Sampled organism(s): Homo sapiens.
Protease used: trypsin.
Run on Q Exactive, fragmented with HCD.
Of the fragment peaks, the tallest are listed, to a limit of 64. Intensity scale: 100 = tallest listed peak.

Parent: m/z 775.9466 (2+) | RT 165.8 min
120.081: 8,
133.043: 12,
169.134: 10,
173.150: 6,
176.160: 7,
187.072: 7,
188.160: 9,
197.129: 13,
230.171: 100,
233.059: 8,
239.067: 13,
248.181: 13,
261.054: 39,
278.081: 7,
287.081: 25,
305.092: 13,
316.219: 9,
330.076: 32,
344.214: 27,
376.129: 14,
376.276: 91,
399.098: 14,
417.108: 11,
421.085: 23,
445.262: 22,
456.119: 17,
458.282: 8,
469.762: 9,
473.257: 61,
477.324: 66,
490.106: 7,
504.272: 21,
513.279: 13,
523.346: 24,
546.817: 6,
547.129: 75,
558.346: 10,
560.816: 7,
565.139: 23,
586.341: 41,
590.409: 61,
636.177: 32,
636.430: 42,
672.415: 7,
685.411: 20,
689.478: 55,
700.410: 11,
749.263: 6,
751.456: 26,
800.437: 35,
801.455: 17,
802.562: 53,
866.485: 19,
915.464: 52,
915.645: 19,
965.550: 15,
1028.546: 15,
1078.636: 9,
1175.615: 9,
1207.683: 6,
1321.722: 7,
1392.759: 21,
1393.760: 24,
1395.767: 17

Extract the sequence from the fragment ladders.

In neutral form, the 2+ precursor at m/z 775.9466 has a mass of 1549.879 Da.

The y ions, taken from the C-terminus, build up from water plus a proton (19.018):
y1 376.276: +357.258 = K(+229.16)
y2 523.346: +147.070 = F
y3 636.430: +113.084 = L/I
y4 751.456: +115.026 = D
y5 866.485: +115.029 = D
y6 965.550: +99.065 = V
y7 1078.636: +113.086 = L/I
y8 1207.683: +129.047 = E
Final y -> MH+: 343.20 = N with the terminal +229.16

b series from the N-terminal end, starting value H+ (1.007):
b1 344.214: +343.207 = N with the terminal +229.16
b2 473.257: +129.043 = E
b3 586.341: +113.084 = L/I
b4 685.411: +99.070 = V
b5 800.437: +115.026 = D
b6 915.464: +115.027 = D
b7 1028.546: +113.082 = L/I
b8 1175.615: +147.069 = F
What is left from the last b ion to MH+ less water: 357.26 = K(+229.16)

The matched peptide reads [TMT6plex]-NELVDDLFK[TMT6plex] and has a calculated mass of 1549.876 Da. The ladders do not distinguish L from I.

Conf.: very high
Peak labels: tag ion = 230.171; y1 = 376.276; b2 = 473.257; b6 = 915.464; y3 = 636.430; b3 = 586.341; b5 = 800.437; b1 = 344.214; y4 = 751.456; y2 = 523.346; a2 = 445.262; b4 = 685.411; y5 = 866.485; b7 = 1028.546; y6 = 965.550; a3 = 558.346; a1 = 316.219; b8 = 1175.615; y7 = 1078.636; immonium F = 120.081; y8 = 1207.683